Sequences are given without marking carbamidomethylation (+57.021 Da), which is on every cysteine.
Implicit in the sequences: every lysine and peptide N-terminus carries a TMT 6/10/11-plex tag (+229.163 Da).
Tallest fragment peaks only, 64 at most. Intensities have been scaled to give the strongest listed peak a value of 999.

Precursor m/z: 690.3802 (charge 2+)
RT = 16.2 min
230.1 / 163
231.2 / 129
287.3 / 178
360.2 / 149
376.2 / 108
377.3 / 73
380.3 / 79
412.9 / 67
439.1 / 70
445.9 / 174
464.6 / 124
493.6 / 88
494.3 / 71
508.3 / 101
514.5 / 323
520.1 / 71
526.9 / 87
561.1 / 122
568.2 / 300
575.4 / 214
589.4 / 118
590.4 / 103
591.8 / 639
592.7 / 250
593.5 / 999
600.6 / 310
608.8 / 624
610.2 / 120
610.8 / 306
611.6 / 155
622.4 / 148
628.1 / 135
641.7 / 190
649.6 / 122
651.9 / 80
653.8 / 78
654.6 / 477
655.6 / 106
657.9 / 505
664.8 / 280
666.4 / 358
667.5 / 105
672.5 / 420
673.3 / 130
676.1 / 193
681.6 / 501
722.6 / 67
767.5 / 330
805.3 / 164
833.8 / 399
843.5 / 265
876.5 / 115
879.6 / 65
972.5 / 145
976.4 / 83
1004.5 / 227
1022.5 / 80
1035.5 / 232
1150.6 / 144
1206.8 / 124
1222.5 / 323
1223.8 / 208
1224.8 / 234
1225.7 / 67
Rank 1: GSQSSEAQK
Match probability: 90%
Modifications: only the fixed ones
Formula: C51[13C]8H100N14[15N]2O21
Calculated mass: 1378.7458 Da
Intensity explained: 12%
Taxon: Homo sapiens
Residues whose order the peaks leave open: S2-S4, S5-E6
Peak labels:
m/z 287.3: b1
m/z 376.2: y1
m/z 575.4: y3
m/z 589.4: b4
m/z 681.6: p-H2O++
m/z 805.3: b6
m/z 876.5: b7
m/z 1004.5: b8

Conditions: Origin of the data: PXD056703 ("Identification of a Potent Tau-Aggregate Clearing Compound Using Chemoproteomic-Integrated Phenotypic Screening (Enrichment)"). The sample analysed here came from Homo sapiens. Sample conditions: strain: SH-SY5Y; material: cell lysate; extract: streptavidin enrichment of probe-labelled proteins. Digestion protease: trypsin. MS2 spectra: CID, acquired on Orbitrap Fusion Lumos. The fragment scans are low resolution (about ±0.5 m/z).